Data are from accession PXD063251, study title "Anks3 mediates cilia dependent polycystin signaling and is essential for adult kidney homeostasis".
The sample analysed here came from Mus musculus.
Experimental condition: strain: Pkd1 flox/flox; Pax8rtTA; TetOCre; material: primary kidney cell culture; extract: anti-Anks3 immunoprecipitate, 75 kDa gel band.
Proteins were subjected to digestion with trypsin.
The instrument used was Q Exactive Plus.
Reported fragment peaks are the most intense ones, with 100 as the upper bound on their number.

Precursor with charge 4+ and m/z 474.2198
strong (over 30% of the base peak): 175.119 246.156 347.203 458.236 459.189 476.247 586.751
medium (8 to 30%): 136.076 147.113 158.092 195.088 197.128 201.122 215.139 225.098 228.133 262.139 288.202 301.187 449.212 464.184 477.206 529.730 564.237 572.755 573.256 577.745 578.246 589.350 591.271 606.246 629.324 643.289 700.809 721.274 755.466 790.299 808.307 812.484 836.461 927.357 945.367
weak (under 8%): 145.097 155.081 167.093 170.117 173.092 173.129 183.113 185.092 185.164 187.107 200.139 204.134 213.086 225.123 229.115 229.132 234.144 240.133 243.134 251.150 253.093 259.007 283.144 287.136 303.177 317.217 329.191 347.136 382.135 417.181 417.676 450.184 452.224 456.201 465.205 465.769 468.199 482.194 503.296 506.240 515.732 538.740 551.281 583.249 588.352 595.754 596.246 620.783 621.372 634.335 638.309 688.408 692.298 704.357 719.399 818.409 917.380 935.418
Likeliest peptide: ELDHEDSHLNLDETAR
Posterior probability: 0.99
Mods: none | Calculated mass: 1892.8500 Da | Share of listed intensity explained: 58% | Backbone bonds with an ion: 9 of 15 | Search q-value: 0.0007 | Measured neutral mass: 1892.850 Da
Marked peaks: y1 = 175.119, y2 = 246.156, y3 = 347.203, y4 = 476.247, y5 = 591.271, y6 = 704.357, y7 = 818.409, b2 = 243.134, b8++ = 482.194, b9++ = 538.740, b10++ = 595.754, y1-NH3 = 158.092, y2-NH3 = 229.132, y3-H2O = 329.191, y4-H2O = 458.236, y5-H2O = 573.256, y5-H2O++ = 287.136, b2-H2O = 225.123, b4-H2O = 477.206, b5-H2O = 606.246, b6-H2O = 721.274, b7-H2O = 808.307, b8-H2O = 945.367, b9-H2O++ = 529.730, b10-H2O++ = 586.751, b11-H2O++ = 643.289, b12-H2O++ = 700.809, a2 = 215.139, internal-TA-CO = 145.097, internal-TA-H2O = 155.081, internal-TA = 173.092, internal-LN-CO = 200.139, internal-SH = 225.098, internal-LN = 228.133, internal-HL = 251.150, internal-DH = 253.093, internal-DHE = 382.135, internal-SHLN = 452.224